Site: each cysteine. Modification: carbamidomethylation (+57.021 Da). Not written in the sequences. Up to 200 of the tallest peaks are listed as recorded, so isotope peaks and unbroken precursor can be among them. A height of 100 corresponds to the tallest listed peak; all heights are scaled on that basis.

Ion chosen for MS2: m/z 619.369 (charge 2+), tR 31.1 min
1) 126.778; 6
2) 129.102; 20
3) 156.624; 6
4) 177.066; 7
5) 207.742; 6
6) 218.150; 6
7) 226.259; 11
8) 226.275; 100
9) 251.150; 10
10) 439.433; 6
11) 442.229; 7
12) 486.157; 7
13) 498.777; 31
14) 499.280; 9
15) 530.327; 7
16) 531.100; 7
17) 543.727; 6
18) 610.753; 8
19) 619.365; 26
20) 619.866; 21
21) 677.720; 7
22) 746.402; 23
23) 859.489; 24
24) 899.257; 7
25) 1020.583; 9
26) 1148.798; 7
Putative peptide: KLHISELQAAK
Assignment confidence: 0.99
Formula: C55H96N16O16
Theoretical neutral mass: 1236.7190 Da
Explained intensity: 48%
Bond coverage: 5 of 10
Protein: Uncharacterized protein (CHLRE_13g576400v5, A8HT91)
Residues: 330-340
Protein's organism: Chlamydomonas reinhardtii
Fragment ions: 129.102 [y1-H2O], 218.150 [y2], 442.229 [internal ELQA], 498.777 [y9^2], 499.280 [y9^2 isotope], 530.327 [y5], 619.365 [p^2], 619.866 [p^2 isotope], 746.402 [y7], 859.489 [y8], 1020.583 [b9]

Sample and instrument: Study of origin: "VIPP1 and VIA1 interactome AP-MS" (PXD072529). Species listed for the study: Synechocystis sp. PCC 6803 and Chlamydomonas reinhardtii. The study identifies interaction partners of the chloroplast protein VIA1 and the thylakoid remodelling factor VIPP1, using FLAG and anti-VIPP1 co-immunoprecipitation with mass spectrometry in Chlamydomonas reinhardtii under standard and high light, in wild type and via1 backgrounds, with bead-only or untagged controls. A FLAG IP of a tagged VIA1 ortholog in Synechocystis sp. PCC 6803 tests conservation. Conditions of this sample: extract: co-immunoprecipitation eluate, in-gel trypsin digest. Digest: trypsin. Fragmentation was done with HCD.